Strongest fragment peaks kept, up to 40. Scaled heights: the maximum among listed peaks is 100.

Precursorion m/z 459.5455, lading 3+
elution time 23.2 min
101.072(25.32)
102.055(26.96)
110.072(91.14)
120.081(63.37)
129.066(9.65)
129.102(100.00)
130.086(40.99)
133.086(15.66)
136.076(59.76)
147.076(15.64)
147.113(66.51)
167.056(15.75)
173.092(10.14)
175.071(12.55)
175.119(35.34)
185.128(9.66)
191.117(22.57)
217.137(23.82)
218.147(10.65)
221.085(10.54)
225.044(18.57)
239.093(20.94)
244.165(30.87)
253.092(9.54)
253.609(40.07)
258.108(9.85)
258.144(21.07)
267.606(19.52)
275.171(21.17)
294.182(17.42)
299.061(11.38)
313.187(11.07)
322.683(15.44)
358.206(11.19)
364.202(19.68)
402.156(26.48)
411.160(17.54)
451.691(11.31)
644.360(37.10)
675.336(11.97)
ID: HDGSHEGTVYFK
Assignment confidence: probable
Other candidates: -
Modified residues: none | Theoretical neutral mass: 1375.6157 Da | Backbone bonds with an ion: 5 of 11 | Organism: Homo sapiens | Order not fixed by the main ion series: H1-D2, G3-H5, E6-T8, V9-Y10
Peaks accounted for: 102.055 E immonium; 110.072 H immonium; 120.081 F immonium; 129.102 y1-18; 130.086 y1-17; 136.076 Y immonium; 147.113 y1; 253.092 b2; 258.144 GTV internal; 267.606 b5^2; 294.182 y2; 402.156 b8-18^2; 411.160 b8^2; 451.691 b9-18^2

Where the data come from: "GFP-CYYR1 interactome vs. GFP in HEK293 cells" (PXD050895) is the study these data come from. The sample originates from Homo sapiens. Sample details: strain: HEK293; material: cell lysate; extract: GFP-Trap affinity pull-down. The proteins were cleaved with trypsin. Instrument = Q Exactive HF-X; fragmentation = HCD.